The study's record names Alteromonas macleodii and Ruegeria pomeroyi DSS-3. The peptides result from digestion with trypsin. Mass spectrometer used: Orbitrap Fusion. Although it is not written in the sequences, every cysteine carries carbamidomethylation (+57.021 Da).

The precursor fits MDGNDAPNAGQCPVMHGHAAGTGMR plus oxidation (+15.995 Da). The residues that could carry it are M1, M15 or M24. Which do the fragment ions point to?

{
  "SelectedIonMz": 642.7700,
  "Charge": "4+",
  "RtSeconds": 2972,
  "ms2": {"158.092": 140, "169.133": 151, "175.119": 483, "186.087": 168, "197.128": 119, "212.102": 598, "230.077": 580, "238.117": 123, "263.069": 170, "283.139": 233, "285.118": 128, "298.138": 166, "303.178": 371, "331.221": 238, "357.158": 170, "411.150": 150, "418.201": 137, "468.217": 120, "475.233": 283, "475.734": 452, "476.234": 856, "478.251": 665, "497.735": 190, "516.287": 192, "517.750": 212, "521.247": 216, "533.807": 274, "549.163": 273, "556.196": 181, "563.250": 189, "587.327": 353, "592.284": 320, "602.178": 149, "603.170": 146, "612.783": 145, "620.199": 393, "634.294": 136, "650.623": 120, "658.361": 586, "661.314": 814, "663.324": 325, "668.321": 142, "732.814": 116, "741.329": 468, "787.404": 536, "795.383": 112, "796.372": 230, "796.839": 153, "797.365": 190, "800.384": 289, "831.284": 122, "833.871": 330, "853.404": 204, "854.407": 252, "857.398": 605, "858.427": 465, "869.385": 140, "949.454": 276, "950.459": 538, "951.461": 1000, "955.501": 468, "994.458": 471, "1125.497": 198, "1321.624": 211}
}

M1 accounts for b6 at 620.199, y13(2+) at 661.314 and y14(2+) at 741.329, which M15 cannot do. M1 accounts for y14(2+) at 741.329, y9 at 857.398 and y10 at 994.458, which M24 cannot do. Position of the modification: M1. Written out: M[Oxidation]DGNDAPNAGQCPVMHGHAAGTGMR.

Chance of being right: 0.99
What each peak is:
| m/z | ion |
|---|---|
| 661.314 | y13(2+) |
| 857.398 | y9 |
| 175.119 | y1 |
| 994.458 | y10 |
| 741.329 | y14(2+) |
| 620.199 | b6 |
| 833.871 | y16(2+) |
| 663.324 | y7 |
| 592.284 | y6 |
| 800.384 | y8 |
| 549.163 | b5 |
| 283.139 | int. APN |
| 521.247 | y5 |
| 1321.624 | y13 |
| 1125.497 | y11 |
| 497.735 | y10(2+) |
| 563.250 | y11(2+) |
| 556.196 | b6-CH4SO |
| 357.158 | int. CPV |
| 263.069 | b2 |
| 796.839 | y15-NH3(2+) |
| 602.178 | b6-H2O |
| 603.170 | b6-NH3 |
| 612.783 | y12(2+) |
| 869.385 | y17(2+) |
| 158.092 | y1-NH3 |
| 831.284 | b8 |
| 468.217 | int. PNAGQ |
| 732.814 | y14-NH3(2+) |